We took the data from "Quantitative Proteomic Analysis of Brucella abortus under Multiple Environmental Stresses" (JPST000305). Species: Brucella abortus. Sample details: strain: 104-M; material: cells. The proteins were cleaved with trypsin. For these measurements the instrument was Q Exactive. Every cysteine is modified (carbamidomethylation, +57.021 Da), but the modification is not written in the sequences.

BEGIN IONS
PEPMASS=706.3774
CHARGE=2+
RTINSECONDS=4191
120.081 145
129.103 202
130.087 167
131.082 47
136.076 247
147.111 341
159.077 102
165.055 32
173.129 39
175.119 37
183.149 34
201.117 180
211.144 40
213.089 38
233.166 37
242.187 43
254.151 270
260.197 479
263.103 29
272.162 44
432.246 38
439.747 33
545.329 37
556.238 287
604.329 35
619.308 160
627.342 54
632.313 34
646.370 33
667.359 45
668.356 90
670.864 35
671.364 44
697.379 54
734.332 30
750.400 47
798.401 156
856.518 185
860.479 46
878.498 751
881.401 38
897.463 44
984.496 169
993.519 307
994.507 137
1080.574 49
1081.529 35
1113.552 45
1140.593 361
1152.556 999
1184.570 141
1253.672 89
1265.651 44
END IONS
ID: ASLFDPITIGDLK, carrying a sodium ion in place of a proton (+21.982 Da) at an undetermined site
Match probability: 0.90
Lower-ranked matches: none close
Taxon: Brucella abortus
Peak assignments:
- 1152.556: b11
- 260.197: y2
- 1140.593: y10
- 147.111: y1
- 993.519: y9
- 556.238: b5
- 254.151: b3-H2O
- 129.103: y1-H2O
- 856.518: y8
- 130.087: y1-NH3
- 120.081: F immonium
- 159.077: b2
- 1253.672: y11
- 627.342: y11++
- 697.379: precursor-H2O++
- 131.082: a2
- 671.364: y12++ M+1
- 1265.651: b12
- 272.162: b3
- 242.187: y2-H2O
- 211.144: int. PI
- 432.246: y4
- 545.329: y5
- 670.864: y12++
- 183.149: int. PI-CO
- 646.370: y6